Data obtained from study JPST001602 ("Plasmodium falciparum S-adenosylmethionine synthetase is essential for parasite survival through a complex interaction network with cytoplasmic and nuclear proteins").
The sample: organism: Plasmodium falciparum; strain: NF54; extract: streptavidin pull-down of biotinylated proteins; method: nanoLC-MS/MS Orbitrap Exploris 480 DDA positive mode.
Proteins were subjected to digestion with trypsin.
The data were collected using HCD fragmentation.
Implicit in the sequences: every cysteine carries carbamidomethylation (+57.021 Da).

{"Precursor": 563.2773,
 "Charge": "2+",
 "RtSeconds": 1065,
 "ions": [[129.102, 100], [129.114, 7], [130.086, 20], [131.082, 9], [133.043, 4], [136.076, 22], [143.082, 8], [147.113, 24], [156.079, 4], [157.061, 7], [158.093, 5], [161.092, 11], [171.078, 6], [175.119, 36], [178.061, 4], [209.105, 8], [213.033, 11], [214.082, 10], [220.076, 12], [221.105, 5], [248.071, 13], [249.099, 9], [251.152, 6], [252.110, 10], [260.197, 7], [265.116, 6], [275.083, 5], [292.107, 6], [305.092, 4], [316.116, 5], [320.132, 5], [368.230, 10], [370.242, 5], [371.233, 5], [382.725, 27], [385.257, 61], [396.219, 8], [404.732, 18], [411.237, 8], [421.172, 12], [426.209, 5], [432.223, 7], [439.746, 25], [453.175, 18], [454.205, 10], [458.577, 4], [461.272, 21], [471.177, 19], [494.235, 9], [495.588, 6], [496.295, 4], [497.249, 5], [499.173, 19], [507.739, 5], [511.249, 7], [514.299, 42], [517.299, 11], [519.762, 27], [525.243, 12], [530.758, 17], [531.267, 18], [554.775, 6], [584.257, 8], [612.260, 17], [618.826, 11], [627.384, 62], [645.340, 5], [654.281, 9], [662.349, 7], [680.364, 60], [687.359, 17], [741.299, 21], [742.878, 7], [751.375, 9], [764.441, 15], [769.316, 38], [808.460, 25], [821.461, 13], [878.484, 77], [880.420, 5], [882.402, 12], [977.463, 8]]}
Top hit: SCGGHLEPLR (0.99)
Modifications: only the fixed ones; Chemical formula: C46H76N16O15S; Explained intensity: 44%; Backbone bonds with an ion: 8 of 9; Order not fixed by the main ion series: P8-L9
Annotated peaks: {"immonium R": 129.114, "immonium C(cam)": 133.043, "y1-NH3": 158.093, "y1": 175.119, "a2": 220.076, "b2": 248.071, "internal HL": 251.152, "internal GGH": 252.110, "internal CGG": 275.083, "b3": 305.092, "y3-NH3": 368.230, "y6^2+": 382.725, "y3": 385.257, "y7^2+": 411.237, "y8^2+": 439.746, "a5": 471.177, "b5": 499.173, "y9-NH3^2+": 511.249, "y4": 514.299, "y9^2+": 519.762, "b6": 612.260, "y5": 627.384, "b7": 741.299, "y6": 764.441, "y7": 821.461, "y8": 878.484}